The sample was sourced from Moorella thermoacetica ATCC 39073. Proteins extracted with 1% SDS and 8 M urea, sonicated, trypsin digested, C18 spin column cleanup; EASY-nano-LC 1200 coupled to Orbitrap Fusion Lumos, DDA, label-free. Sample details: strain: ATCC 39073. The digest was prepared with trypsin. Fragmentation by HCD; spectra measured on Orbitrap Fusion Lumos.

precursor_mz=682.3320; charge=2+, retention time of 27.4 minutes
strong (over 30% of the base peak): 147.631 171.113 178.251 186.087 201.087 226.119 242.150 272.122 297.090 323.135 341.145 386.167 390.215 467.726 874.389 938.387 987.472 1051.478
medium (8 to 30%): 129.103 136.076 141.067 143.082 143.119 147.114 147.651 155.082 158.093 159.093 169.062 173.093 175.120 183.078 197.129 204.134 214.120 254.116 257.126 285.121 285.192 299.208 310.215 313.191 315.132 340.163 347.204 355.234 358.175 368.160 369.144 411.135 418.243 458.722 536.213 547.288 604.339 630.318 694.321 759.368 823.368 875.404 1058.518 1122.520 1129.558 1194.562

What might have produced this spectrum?
VAAALDEM[Oxidation]EATAR
Match confidence: 99%

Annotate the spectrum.
y8-CH4SO+ = 874.389, b3+ = 242.150, b2+ = 171.113, y8+ = 938.387, y9+ = 1051.478, a2+ = 143.119, y7+ = 823.368, y11-CH4SO+ = 1129.558, y10-CH4SO+ = 1058.518, y7-CH4SO+ = 759.368, b4+ = 313.191, y1+ = 175.120, y10+ = 1122.520, y4+ = 418.243, y3+ = 347.204, int. AAA = 214.120, a4+ = 285.192, y5+ = 547.288, y6+ = 694.321, y1-NH3+ = 158.093

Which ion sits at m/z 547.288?
The peak at m/z 547.288 is y5+: the last 5 residues (EATAR), charge 1+.

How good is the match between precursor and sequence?
The error is +3.3 ppm relative to the theoretical m/z of 682.3297.

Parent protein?
Peptidase M23B (Moth_0246, Q2RLV8), residues 215 to 227 (other genes whose proteins hold it: 2).